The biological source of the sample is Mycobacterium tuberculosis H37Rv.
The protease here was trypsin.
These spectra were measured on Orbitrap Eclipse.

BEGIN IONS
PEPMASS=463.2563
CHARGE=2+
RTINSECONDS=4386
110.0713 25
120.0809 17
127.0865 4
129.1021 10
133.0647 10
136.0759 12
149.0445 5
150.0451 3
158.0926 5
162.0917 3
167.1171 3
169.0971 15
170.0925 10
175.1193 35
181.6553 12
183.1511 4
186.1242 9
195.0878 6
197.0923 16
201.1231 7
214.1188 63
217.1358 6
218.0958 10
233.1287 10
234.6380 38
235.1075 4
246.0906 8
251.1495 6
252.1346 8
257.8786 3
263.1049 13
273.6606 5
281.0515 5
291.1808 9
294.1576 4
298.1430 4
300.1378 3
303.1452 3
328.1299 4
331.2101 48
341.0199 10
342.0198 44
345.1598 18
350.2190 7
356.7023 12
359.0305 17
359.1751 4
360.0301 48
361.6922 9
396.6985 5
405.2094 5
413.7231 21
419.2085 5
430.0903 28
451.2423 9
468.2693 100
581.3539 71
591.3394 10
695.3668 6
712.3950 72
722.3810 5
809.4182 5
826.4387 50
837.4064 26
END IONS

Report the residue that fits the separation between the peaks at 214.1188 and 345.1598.
The gap comes to 131.0410. The residue that fits is methionine (M), residue mass 131.0405.

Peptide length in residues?
8 residues long.

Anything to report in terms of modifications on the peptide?
No, none.

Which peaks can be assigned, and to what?
175.1193 y1; 331.2101 y3; 468.2693 y4; 234.6380 y4++; 581.3539 y5; 291.1808 y5++; 712.3950 y6; 356.7023 y6++; 826.4387 y7; 413.7231 y7++; 214.1188 b2; 345.1598 b3; 158.0926 y1-NH3; 451.2423 y4-NH3; 695.3668 y6-NH3; 809.4182 y7-NH3; 405.2094 y7-NH3++; 197.0923 b2-NH3; 328.1299 b3-NH3; 186.1242 a2; 195.0878 int(HG); 218.0958 int(NM-CO); 246.0906 int(NM); 251.1495 int(LH); 294.1576 int(HGV); 359.1751 int(NML); 110.0713 H immonium

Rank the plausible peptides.
VNMLHGVR (prob. 99%)

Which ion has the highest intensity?
The annotation at m/z 468.2693 is y4, which stands for the last 4 residues (HGVR), charge 1+.

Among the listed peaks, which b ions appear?
b2 and b3.

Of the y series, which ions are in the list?
y1, y3, y4, y5, y6 and y7.

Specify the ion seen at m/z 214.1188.
The peak at m/z 214.1188 is assigned to b2, which represents the first 2 residues (VN), charge 1+.